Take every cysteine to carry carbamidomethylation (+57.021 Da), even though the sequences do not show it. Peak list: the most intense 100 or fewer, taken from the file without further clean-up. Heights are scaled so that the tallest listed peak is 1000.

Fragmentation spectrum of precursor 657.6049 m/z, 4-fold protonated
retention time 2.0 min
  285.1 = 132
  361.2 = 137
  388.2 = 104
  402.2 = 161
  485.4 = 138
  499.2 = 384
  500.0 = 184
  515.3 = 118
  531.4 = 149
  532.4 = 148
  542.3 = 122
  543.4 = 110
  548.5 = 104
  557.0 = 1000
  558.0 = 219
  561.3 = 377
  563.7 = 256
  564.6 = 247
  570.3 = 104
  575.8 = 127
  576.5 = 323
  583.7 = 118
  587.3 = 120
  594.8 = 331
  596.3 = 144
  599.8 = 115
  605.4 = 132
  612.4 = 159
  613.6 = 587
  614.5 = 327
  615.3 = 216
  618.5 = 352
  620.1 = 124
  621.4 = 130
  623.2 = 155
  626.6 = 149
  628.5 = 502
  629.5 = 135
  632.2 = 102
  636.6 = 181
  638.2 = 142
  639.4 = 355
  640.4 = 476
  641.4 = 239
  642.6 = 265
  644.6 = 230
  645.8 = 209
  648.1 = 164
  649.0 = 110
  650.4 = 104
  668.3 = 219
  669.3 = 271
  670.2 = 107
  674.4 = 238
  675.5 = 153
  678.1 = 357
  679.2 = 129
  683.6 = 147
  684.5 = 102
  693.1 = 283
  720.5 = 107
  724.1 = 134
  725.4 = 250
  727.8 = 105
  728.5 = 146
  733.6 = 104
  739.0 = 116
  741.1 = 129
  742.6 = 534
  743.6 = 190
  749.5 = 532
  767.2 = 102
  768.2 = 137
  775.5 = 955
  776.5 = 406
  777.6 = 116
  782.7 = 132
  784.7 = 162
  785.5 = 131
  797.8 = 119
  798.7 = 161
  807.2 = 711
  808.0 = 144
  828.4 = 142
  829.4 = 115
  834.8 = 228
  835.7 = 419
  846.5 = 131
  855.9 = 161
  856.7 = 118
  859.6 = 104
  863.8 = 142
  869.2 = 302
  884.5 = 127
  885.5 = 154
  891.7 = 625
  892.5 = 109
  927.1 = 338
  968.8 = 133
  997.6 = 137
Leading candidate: LKAN[Deamidated]EVDLLEEELGNLATLTDVVK
Assignment confidence: high
Alternatives: nothing close
Theoretical neutral mass: 2626.3953 Da | Cleavages seen: 9 of 23 | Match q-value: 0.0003 | Order not shown by the fragments: L1-L8, G14-L16, T20-K24
Ions assigned:
  561.3 y5
  674.4 y6
  775.5 y7
  846.5 y8
  884.5 b8
  997.6 b9
  499.2 b9++
  628.5 b11++
  693.1 b12++
  749.5 b13++
  891.7 b16++
  927.1 b17++
  776.5 y7 isotope

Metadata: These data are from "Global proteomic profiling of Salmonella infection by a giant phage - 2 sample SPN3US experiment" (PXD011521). Protease for the digest: trypsin. Instrument | LTQ Orbitrap Velos. Fragment tolerance: 0.5 m/z.